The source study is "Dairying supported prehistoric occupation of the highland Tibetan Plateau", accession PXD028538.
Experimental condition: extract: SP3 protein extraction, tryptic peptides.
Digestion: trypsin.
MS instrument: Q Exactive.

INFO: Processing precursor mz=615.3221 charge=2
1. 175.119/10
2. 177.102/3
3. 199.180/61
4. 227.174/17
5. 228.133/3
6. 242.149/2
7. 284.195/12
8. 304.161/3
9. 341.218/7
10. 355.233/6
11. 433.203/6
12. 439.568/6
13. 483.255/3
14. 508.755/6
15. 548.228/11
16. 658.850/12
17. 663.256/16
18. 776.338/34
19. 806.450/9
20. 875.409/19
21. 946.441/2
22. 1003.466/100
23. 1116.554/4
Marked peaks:
- 175.119: y1
- 304.161: y2
- 433.203: y3
- 548.228: y4
- 663.256: y5
- 776.338: y6
- 875.409: y7
- 946.441: y8
- 1003.466: y9
- 1116.554: y10
- 227.174: b2
- 284.195: b3
- 355.233: b4
- 199.180: a2
- 228.133: internal GAV
- 242.149: internal IGA
- 341.218: internal IGAV
Call: IIGAVLN(deam)DEQ(deam)R, 0.99
Mods: deamidation on N7 and deamidation on Q10
Theoretical neutral mass: 1228.6299 Da
Precursor error: -0.2 ppm
Bond coverage: 10 of 10
Measured neutral mass: 1228.630 Da
Order taken from the database: none